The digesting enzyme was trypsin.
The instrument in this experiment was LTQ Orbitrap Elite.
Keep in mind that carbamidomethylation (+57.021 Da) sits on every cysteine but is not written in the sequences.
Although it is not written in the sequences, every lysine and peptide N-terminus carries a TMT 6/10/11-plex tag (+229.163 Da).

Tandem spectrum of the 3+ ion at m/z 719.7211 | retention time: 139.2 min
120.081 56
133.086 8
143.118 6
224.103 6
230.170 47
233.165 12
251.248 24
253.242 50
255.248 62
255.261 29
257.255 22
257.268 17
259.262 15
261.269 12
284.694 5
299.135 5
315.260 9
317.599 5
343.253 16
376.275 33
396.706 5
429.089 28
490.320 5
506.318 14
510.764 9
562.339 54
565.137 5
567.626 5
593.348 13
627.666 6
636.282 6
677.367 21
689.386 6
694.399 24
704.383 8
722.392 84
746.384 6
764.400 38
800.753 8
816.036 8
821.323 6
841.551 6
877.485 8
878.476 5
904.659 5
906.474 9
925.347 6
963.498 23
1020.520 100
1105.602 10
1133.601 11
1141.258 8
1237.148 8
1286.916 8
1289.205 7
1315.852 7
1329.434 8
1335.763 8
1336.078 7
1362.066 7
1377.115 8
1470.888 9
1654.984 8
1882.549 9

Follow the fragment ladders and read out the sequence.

The 3+ precursor at m/z 719.7211 corresponds to a neutral mass of 2156.141 Da.

Series: y; read from: C-terminus; start: water plus a proton (19.018):
y1 376.275: +357.257 = K(+229.16)
y(n) 562.339: +186.064 = a mass that would fit W, or A + D, or E + G
y(n) 677.367: +115.028 = perhaps D
y(n) 764.400: +87.033 = S
y(n) 877.485: +113.085 = L/I
MH+ minus the last y ion: 1279.66 = a gap, left open

b ladder (N-terminus first), start = proton (1.007):
b1 343.253: +342.246 = L/I with the terminal +229.16
b2 506.318: +163.065 = Y
b3 593.348: +87.030 = S
b4 722.392: +129.044 = E
b6 906.474: +184.082 = a mass that would fit P + S
b7 963.498: +57.024 = G
b8 1020.520: +57.022 = G
b9 1133.601: +113.081 = L/I

From b 1133.601, y 877.485 and the neutral mass: 147.07 = F

Partial sequence: LYSE{184.082}GGLFLS{115.028}{186.064}K. L = Leu or Ile.

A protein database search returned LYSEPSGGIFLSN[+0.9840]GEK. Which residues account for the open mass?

- PS: calculated 184.085, observed 184.082
- N[+0.9840]: calculated 115.027, observed 115.028
- GE: calculated 186.064, observed 186.064
The whole peptide comes to 2156.141 Da, against 2156.141 measured.

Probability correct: 0.99
Ions assigned: immonium F 120.081 | whole tag 230.170 | int(PSGG) 299.135 | a1 315.260 | b1 343.253 | y1 376.275 | b2 506.318 | y3 562.339 | b3 593.348 | y4 677.367 | a4 694.399 | b4-H2O 704.383 | b4 722.392 | y5-H2O 746.384 | y5 764.400 | y6 877.485 | a6 878.476 | b6 906.474 | b7 963.498 | b8 1020.520 | a9 1105.602 | b9 1133.601